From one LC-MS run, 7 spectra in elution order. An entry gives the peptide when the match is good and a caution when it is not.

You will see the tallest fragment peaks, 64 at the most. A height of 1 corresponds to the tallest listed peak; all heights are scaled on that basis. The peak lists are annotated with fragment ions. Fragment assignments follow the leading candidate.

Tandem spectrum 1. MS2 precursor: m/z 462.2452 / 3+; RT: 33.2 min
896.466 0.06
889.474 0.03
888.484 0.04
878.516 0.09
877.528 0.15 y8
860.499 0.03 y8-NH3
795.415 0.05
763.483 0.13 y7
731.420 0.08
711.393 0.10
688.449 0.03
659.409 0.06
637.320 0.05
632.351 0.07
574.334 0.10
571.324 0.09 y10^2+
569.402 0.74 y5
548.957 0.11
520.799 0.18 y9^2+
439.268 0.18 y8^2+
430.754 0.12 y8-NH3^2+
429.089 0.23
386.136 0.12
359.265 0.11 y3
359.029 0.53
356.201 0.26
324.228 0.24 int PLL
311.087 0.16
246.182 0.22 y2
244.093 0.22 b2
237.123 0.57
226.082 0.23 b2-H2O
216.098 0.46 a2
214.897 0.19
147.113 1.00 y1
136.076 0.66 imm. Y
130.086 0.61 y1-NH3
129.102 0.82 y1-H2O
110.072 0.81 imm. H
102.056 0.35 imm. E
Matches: {"NETYNGHPLLVK": "secure"}
Modified residues: none; Explained intensity: 72%; Bonds covered: 8 of 11; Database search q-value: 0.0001; Protein: THO complex subunit 2 (Thoc2, B1AZI6)

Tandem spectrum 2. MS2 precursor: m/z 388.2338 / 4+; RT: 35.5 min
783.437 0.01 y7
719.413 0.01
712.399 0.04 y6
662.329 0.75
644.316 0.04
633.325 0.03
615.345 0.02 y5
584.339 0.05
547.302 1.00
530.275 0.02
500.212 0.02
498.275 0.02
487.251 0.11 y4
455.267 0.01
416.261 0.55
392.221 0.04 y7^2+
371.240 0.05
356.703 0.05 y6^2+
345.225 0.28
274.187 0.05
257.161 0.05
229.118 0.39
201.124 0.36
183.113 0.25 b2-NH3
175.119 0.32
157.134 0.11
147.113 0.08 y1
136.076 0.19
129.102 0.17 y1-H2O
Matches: {"AKPLMLIAPKPQDK": "probable"}
Modified residues: none; Explained intensity: 15%; Bonds covered: 5 of 13; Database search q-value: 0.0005; Protein: Activity-dependent neuroprotector homeobox protein (Adnp, Q9Z103)
Another precursor seems to contribute: LDMAAVR [z=2] - y1 at 175.119; b2 at 229.118; y2 at 274.187; y3 at 345.225; y4 at 416.261; y5 at 547.302; y6 at 662.329

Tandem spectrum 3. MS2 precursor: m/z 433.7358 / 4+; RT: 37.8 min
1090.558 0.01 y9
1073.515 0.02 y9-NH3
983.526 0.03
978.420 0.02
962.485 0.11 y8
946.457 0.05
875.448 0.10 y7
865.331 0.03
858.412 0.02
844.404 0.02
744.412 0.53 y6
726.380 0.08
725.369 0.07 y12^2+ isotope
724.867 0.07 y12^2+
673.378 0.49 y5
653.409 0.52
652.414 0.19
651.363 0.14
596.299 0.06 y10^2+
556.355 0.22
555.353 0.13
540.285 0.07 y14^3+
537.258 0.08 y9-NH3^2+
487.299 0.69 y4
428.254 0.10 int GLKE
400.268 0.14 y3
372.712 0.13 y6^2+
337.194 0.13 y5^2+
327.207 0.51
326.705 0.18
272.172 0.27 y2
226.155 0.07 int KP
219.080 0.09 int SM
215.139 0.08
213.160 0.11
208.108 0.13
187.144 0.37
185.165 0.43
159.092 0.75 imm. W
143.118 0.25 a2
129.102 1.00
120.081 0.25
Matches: {"LGLKETQSMAWSKPR": "secure"}
Modified residues: none; Explained intensity: 49%; Bonds covered: 11 of 14; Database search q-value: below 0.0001; Protein: Mitochondrial import inner membrane translocase subunit Tim23 (Timm23, Q9WTQ8)

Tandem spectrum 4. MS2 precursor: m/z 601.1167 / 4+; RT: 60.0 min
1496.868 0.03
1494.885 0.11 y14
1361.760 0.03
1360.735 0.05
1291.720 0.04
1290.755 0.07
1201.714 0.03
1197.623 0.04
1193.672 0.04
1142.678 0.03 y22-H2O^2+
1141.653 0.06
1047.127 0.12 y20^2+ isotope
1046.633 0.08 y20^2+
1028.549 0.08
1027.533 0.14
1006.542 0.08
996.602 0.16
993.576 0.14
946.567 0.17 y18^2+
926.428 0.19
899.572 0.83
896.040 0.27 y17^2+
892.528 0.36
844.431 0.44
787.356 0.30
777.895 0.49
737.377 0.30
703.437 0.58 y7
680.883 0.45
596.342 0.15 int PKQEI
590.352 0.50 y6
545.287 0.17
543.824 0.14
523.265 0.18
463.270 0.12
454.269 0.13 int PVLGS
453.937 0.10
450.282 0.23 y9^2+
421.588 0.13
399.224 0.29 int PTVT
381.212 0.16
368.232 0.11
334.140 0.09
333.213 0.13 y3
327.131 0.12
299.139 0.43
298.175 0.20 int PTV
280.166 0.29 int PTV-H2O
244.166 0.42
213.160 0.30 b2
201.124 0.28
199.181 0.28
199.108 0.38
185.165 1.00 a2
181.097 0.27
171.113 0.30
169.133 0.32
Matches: {"VIPTVTPAKPKQEIPVLGSISVK": "probable"}
Modified residues: none; Explained intensity: 35%; Bonds covered: 9 of 22; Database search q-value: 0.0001; Protein: Zinc finger protein 318 (Znf318, Q99PP2)

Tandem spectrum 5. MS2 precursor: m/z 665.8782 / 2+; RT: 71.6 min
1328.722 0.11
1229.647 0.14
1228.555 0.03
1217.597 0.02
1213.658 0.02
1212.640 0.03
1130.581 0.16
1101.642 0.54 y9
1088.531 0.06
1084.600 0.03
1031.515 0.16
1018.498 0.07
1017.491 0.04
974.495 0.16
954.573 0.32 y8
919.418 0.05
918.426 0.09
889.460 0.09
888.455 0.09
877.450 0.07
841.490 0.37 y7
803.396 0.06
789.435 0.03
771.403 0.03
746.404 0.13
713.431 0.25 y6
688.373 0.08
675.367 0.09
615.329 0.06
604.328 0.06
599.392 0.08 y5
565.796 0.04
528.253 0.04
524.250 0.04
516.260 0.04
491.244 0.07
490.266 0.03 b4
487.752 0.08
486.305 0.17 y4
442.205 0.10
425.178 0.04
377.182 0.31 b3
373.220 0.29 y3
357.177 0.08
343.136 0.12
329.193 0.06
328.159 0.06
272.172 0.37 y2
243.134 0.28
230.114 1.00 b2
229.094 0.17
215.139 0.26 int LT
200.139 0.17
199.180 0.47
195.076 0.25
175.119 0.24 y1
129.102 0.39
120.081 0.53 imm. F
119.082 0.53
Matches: {"TQFLQNLLTPR": "secure"}
Modified residues: none; Explained intensity: 49%; Bonds covered: 9 of 10; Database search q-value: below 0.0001; Protein: HAUS augmin-like complex subunit 5 (Haus5, Q9D786)

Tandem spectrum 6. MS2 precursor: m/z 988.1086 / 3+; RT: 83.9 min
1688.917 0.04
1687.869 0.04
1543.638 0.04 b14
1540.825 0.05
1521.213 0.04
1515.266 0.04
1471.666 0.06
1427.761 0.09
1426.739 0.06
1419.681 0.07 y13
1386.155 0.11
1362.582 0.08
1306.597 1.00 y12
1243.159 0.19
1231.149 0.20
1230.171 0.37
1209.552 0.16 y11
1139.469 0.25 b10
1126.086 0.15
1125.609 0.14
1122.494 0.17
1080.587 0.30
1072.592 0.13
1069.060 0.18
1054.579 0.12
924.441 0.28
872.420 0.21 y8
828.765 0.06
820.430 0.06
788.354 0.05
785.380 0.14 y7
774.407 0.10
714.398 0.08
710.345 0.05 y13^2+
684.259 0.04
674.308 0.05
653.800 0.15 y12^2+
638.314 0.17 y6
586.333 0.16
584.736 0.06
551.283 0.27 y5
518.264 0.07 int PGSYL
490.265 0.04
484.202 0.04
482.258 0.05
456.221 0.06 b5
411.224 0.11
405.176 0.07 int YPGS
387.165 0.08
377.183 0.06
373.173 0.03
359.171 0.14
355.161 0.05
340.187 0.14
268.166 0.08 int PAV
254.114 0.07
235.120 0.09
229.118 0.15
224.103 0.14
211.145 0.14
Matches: {"GMPAVMM[Oxidation]QNYPGSYLPSSYSFSPYGSK": "uncertain", "GMPAVM[Oxidation]MQNYPGSYLPSSYSFSPYGSK": "uncertain"}

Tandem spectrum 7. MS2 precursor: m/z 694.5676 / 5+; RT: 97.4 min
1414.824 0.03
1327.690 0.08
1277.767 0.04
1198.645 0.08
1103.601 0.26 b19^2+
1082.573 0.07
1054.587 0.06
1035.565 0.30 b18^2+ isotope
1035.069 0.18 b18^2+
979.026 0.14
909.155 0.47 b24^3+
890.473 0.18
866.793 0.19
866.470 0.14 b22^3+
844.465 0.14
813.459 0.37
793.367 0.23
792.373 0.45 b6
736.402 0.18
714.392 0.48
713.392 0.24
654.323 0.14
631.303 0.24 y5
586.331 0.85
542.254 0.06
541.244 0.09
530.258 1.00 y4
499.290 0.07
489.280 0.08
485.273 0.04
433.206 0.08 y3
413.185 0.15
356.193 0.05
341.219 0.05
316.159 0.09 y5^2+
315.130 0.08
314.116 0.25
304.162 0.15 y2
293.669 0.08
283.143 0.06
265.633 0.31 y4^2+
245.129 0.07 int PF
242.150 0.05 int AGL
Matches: {"RMLEFDPAQRITLAEALLHPFFAGLTPEER": "probable"}
Modified residues: none; Explained intensity: 46%; Bonds covered: 9 of 29; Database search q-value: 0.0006; Protein: Dual specificity protein kinase CLK3 (Clk3, O35492)

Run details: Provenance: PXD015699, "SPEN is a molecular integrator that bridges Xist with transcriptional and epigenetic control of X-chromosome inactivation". The sample under study is from Mus musculus. Conditions of this sample: material: nuclear extract; extract: GFP-trap immunoprecipitate. Digestion of the proteins employed trypsin. Instrument and fragmentation method: Q Exactive HF-X, HCD.